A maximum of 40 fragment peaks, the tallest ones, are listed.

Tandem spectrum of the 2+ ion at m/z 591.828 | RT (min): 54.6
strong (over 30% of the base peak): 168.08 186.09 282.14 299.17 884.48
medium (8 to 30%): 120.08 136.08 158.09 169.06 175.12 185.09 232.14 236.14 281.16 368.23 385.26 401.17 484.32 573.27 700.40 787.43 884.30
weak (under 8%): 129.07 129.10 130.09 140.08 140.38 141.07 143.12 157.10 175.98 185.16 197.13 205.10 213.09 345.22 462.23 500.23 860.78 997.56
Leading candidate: QGLPSSEVPIR
Confidence: 99%
Modified residues: none
Molecular formula: C51H87N15O17
Protein: Plasma membrane ATPase (KXV57_006029, A0A8H4IC35)
Protein's organism: Aspergillus fumigatus
Neutral mass: 1181.641 Da
Identified fragments: 175.12 = y_1 | 385.26 = y_3 | 484.32 = y_4 | 700.40 = y_6 | 787.43 = y_7 | 884.48 = y_8 | 997.56 = y_9 | 186.09 = b_2 | 299.17 = b_3 | 368.23 = y_3-17 | 168.08 = b_2-18 | 169.06 = b_2-17 | 281.16 = b_3-18 | 282.14 = b_3-17 | 158.09 = a_2 | 157.10 = internal PS-28 | 185.09 = internal PS | 197.13 = internal VP | 401.17 = internal PSSE

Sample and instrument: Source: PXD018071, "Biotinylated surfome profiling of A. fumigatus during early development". The sample was taken from Aspergillus fumigatus CEA10. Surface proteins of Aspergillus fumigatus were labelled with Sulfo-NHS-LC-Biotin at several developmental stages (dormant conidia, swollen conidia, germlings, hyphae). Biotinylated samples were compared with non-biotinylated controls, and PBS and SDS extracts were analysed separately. enzyme=trypsin. MS/MS acquired on Q Exactive HF.